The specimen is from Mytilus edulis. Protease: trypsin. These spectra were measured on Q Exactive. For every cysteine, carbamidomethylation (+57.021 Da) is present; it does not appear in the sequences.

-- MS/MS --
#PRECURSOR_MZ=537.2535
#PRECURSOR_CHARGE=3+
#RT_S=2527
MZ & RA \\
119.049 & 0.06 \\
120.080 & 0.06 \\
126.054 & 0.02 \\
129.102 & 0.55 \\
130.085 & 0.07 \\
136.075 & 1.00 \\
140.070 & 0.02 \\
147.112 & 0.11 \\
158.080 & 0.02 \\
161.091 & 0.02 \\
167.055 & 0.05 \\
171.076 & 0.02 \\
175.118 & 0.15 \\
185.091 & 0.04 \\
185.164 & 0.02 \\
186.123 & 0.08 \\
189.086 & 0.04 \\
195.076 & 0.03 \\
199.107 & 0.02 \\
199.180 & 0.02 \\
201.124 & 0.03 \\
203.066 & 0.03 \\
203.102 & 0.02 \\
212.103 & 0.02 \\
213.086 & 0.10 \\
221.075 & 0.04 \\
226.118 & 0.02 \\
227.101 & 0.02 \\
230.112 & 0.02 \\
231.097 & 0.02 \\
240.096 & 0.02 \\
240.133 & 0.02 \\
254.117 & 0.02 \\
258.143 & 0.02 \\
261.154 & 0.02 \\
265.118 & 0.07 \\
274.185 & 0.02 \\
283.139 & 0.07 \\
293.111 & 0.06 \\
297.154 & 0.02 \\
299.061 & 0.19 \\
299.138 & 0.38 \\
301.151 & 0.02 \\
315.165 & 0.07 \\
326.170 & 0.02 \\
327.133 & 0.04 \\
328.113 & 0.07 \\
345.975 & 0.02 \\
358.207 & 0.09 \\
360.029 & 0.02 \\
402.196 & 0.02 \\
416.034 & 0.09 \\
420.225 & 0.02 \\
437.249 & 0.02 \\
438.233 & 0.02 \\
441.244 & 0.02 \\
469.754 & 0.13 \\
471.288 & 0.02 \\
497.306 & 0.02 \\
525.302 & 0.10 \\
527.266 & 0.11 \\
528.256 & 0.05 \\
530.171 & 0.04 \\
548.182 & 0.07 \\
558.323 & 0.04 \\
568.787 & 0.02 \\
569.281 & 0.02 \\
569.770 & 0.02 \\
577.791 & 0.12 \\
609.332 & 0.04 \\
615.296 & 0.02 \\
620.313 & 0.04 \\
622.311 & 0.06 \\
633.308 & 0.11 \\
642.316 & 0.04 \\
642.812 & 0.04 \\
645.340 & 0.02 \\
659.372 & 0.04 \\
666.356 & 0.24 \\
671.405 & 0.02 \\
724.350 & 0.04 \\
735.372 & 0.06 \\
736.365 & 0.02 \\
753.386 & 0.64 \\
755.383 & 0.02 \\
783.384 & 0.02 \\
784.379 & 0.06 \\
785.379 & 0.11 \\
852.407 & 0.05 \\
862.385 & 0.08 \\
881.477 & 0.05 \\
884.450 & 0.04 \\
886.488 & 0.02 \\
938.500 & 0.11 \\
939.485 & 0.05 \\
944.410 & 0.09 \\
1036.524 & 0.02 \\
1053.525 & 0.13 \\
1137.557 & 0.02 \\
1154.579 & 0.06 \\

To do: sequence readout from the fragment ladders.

The precursor appears at m/z 537.2535 with charge 3+; its neutral mass is 1608.739 Da.

The y ladder begins at 19.018 (water plus a proton) and is read from the C-terminus:
y1 175.118: +156.100 = R
y2 274.185: +99.067 = V
y3 437.249: +163.064 = Y
y5 609.332: +172.083 = a gap that fits A + T (order open)
y6 666.356: +57.024 = G
y7 753.386: +87.030 = S
y8 881.477: +128.091 = K
y9 938.500: +57.023 = G
y10 1053.525: +115.025 = maybe D
y11 1154.579: +101.054 = T
From the last y ion to the whole peptide (MH+): 455.17 = a gap of unknown composition

These singly charged ions give only part of the sequence: [gap 455.17]T[gap 115.025]GKSG[gap 172.083]YVR.

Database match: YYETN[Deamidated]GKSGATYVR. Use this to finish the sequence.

YYE weighs 455.169, for the gap of 455.17.
N[Deamidated] weighs 115.027, for the gap of 115.025.
AT weighs 172.085, for the gap of 172.083.
Whole peptide: calculated 1608.742 Da, measured 1608.739.

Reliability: very strong, 99%
Annotated peaks:
m/z 175.12: y1
m/z 274.19: y2
m/z 437.25: y3
m/z 609.33: y5
m/z 666.36: y6
m/z 753.39: y7
m/z 881.48: y8
m/z 441.24: y8^2
m/z 938.50: y9
m/z 469.75: y9^2
m/z 1053.53: y10
m/z 527.27: y10^2
m/z 1154.58: y11
m/z 577.79: y11^2
m/z 642.32: y12^2
m/z 327.13: b2
m/z 420.23: y3-17
m/z 735.37: y7-18
m/z 736.37: y7-17
m/z 1137.56: y11-17
m/z 568.79: y11-18^2
m/z 569.28: y11-17^2
m/z 633.31: y12-18^2
m/z 299.14: a2
m/z 186.12: internal GK
m/z 203.10: internal ET-28
m/z 212.10: internal GAT-18
m/z 213.09: internal ET-18
m/z 230.11: internal GAT
m/z 231.10: internal ET
m/z 265.12: internal TY
m/z 293.11: internal YE
m/z 301.15: internal N[Deamidated]GK
m/z 402.20: internal TN[Deamidated]GK
m/z 136.08: imm Y
m/z 642.81: y12^2 isotope